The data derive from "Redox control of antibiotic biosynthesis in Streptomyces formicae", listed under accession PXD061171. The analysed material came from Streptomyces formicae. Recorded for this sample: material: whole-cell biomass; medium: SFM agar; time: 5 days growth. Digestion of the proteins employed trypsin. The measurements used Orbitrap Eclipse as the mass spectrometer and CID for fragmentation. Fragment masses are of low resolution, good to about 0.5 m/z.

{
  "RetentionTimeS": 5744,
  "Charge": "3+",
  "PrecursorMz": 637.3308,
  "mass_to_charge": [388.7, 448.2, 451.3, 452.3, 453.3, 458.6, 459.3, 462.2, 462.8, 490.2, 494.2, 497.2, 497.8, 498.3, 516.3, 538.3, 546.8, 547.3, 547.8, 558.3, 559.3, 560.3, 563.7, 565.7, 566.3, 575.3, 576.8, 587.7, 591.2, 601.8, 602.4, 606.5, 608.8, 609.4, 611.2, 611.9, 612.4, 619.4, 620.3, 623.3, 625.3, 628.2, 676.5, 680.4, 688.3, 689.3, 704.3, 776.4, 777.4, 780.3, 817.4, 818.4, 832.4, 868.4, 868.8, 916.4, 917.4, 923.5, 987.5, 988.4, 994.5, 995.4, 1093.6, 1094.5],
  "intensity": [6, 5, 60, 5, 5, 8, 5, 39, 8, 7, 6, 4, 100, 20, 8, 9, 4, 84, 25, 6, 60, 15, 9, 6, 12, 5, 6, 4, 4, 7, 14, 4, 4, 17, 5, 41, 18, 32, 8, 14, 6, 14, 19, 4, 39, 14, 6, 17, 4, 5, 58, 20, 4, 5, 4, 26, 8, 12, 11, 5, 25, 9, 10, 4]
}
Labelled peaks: 458.6 y7^2; 462.2 y3; 494.2 y8^2; 497.8 b6^2; 538.3 b7-18^2; 547.3 b7^2; 559.3 y4; 560.3 y4 13C; 611.9 b8^2; 676.5 b9^2; 688.3 y5; 689.3 y5 13C; 776.4 b4; 777.4 b4 13C; 817.4 y6; 818.4 y6 13C; 916.4 y7; 917.4 y7 13C; 923.5 b5; 987.5 y8; 988.4 y8 13C; 994.5 b6; 995.4 b6 13C; 1093.6 b7; 1094.5 b7 13C
Peptide: (tmtpro)-AVDWFAVEEPWTR
Reliability: 99%
Matched intensity: 63%; Cleavages seen: 7 of 12; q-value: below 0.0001; Protein match: Alpha-N-acetylglucosaminidase (KY5_2214, A0A291Q6K1); Order not shown by the fragments: A1-W4, W11-R13